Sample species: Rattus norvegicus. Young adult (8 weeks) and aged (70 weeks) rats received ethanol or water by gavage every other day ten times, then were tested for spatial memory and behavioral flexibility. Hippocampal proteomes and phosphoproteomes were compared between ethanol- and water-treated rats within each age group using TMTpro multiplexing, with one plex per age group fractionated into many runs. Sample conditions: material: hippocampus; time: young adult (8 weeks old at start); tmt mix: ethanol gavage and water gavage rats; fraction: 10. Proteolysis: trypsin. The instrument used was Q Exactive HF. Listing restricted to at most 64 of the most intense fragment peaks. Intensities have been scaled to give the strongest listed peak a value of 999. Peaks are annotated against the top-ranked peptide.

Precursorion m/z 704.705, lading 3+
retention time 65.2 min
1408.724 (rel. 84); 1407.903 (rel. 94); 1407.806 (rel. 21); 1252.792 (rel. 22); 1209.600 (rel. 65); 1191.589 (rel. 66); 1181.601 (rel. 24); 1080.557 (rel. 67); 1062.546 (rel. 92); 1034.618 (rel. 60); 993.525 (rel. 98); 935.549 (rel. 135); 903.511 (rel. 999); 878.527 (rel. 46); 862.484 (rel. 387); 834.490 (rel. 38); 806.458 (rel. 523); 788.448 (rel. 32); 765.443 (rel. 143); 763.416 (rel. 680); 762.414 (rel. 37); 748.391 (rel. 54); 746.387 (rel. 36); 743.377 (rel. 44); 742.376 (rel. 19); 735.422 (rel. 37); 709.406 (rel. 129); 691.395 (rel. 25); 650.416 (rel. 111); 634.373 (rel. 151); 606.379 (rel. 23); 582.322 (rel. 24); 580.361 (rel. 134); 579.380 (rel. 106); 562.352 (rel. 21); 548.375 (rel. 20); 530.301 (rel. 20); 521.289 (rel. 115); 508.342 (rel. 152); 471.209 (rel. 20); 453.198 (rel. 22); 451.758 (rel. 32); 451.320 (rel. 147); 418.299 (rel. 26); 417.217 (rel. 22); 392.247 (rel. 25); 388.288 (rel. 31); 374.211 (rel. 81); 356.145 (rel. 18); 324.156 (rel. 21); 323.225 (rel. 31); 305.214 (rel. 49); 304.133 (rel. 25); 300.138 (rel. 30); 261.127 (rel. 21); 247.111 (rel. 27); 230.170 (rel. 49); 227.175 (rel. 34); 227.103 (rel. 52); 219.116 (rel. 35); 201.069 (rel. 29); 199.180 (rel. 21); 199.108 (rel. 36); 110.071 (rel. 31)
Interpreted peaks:
903.511	y5
763.416	b4
806.458	y4
862.484	b5
634.373	b3
451.320	y1
580.361	y2
709.406	y3
521.289	b2
993.525	b6
1062.546	b7-H2O
1080.557	b7
1191.589	b8-H2O
1209.600	b8
227.103	internal EP
305.214	whole tag
834.490	a5
735.422	a4
199.108	internal EP-CO
788.448	y4-H2O
392.247	b1
691.395	y3-H2O
1181.601	a8
606.379	a3
453.198	internal EPPE
324.156	internal EPP
562.352	y2-H2O
356.145	internal PEE
Possible identities: {"(+304.21)-SEIEVMSEPPEEK(+304.21)": "99%"}
Molecular formula: C79[13C]14H152N16[15N]4O32S
Backbone bonds with an ion: 12 of 12
Observed mass: 2111.093 Da